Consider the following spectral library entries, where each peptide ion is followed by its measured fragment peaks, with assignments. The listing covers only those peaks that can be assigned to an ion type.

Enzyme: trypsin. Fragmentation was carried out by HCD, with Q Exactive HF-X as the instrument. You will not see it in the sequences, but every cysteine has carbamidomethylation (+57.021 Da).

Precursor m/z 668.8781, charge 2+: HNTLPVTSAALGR
  110.073 / 67.4 (Imm-H)
  173.131 / 11.6 (internal VT-28)
  175.121 / 4.2 (y1)
  201.126 / 11.2 (internal VT)
  216.101 / 5.6 (internal NT)
  235.086 / 8.4 (b2-17)
  252.113 / 58.8 (b2)
  335.151 / 6.9 (b3-18)
  353.161 / 19.9 (b3)
  438.251 / 8.1 (a4)
  448.237 / 13.2 (b4-18)
  466.247 / 25.6 (b4)
  659.876 / 17.2 (prec-18(2+))
  660.371 / 19.4 (prec-17(2+))
  675.388 / 6.0 (y7)
  871.513 / 100.0 (y9)
  984.597 / 15.1 (y10)
  1067.632 / 5.4 (y11-18)
  1085.646 / 35.0 (y11)
  1199.691 / 20.2 (y12)
Probability correct: 99%